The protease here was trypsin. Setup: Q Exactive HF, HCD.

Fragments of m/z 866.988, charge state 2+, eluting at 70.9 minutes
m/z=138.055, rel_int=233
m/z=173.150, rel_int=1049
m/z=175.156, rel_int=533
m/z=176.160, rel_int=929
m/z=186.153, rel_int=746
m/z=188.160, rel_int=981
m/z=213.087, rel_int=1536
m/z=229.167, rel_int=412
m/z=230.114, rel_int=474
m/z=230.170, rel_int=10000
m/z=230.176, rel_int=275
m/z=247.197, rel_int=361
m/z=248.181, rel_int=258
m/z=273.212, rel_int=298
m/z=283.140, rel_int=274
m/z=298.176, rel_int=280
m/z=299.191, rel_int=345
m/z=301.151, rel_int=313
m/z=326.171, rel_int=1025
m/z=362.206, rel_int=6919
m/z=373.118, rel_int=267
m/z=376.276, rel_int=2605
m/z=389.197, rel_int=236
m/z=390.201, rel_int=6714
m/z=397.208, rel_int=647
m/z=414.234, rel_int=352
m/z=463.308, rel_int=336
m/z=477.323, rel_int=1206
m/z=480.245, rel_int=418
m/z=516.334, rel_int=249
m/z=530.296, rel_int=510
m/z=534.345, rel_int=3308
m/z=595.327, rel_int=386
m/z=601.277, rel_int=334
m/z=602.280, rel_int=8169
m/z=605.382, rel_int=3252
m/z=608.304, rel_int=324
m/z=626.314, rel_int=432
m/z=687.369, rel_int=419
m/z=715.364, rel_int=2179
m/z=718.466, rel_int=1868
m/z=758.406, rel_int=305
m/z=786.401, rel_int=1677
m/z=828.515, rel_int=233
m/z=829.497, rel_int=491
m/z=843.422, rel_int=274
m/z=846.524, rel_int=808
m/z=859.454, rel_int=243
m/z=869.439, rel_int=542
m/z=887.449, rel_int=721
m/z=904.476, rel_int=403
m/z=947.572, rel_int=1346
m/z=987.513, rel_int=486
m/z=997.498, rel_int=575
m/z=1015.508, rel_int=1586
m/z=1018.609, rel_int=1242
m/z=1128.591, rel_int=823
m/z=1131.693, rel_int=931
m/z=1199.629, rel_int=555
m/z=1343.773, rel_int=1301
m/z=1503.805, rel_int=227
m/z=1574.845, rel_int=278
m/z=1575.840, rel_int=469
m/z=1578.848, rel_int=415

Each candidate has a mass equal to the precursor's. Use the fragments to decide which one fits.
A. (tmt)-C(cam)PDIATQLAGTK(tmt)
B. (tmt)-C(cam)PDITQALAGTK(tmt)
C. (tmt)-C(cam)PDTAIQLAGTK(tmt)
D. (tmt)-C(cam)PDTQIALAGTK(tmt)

A, peptide (tmt)-C(cam)PDIATQLAGTK(tmt). b and y ions matched to peaks: 18 for A, 14 for B, 14 for C and 12 for D.

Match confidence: 99%
Assignments: cleaved tag (230.170), b3 (602.280), a1 (362.206), b1 (390.201), y3 (534.345), y4 (605.382), y1 (376.276), b4 (715.364), y5 (718.466), b5 (786.401), b7 (1015.508), int(PD) (213.087), y7 (947.572), y11 (1343.773), y8 (1018.609), y2 (477.323), int(PDI) (326.171), y9 (1131.693), b8 (1128.591), y6 (846.524), b6 (887.449), int(PDIA) (397.208), b7-H2O (997.498), b9 (1199.629), b6-H2O (869.439), y6-NH3 (829.497), a7 (987.513), int(TQ) (230.114), int(PDIATQ) (626.314), a4 (687.369), int(IATQ) (414.234), int(ATQ) (301.151), a5 (758.406), int(ATQ-H2O) (283.140), y3-H2O (516.334), a6 (859.454), y6-H2O (828.515)